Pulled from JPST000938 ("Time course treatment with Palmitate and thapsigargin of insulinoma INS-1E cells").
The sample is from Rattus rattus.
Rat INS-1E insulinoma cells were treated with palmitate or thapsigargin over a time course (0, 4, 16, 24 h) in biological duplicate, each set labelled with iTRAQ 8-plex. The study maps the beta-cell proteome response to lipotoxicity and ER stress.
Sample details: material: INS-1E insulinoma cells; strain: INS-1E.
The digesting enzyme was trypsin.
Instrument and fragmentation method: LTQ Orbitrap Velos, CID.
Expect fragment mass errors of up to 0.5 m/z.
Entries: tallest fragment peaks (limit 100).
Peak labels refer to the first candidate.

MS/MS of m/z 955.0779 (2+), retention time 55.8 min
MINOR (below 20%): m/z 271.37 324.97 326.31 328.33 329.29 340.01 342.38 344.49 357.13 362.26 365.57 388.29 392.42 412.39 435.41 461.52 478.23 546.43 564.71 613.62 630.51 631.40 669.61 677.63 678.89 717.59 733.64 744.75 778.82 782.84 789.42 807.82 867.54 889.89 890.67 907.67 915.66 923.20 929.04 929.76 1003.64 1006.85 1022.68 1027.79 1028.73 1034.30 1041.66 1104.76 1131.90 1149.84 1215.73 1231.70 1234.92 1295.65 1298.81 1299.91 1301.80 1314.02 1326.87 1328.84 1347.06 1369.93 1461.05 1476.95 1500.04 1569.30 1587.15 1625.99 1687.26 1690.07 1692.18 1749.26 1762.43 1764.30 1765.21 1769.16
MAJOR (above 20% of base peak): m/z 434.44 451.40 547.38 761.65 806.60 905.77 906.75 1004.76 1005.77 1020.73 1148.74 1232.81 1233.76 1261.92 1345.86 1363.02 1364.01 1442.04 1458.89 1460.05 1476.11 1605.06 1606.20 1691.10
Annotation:
451.40: y(1) +K(+304.21)
564.71: y(2) +L
677.63: y(3) +L
806.60: y(4) +E
905.77: y(5) +V
1020.73: y(6) +D
1148.74: y(7) +Q
1261.92: y(8) +L
1363.02: y(9) +T
1476.11: y(10) +L
434.44: b(1) +(+304.21)-E
547.38: b(2) +L
761.65: b(4) +TL
1004.76: b(6) +QD
1232.81: b(8) +VE
1345.86: b(9) +L
1458.89: b(10) +L
546.43: y(2)-H2O
1003.64: y(6)-NH3
630.51: b(3)-H2O
1215.73: b(8)-NH3
1328.84: b(9)-NH3
1442.04: b(10)-NH3
733.64: a(4)
435.41: b(1)+i
906.75: y(5)+i
1005.77: b(6)+i
1149.84: y(7)+i
1233.76: b(8)+i
1347.06: b(9)+i
1364.01: y(9)+i
1476.95: y(10)+i
Possible identities:
#1 (+304.21)-ELTLQDVELLK(+304.21) | 0.99
Modified residues: an iTRAQ 8-plex tag on the N-terminus and an iTRAQ 8-plex tag on K11 | Calculated mass: 1908.1393 Da | Mass error: +1.0 ppm | Backbone bonds with an ion: 10 of 10 | Source protein: E3 ubiquitin-protein ligase TRIM32 (Trim32, Q66H79) | Neutral mass: 1908.141 Da | Stretches of unproven order: none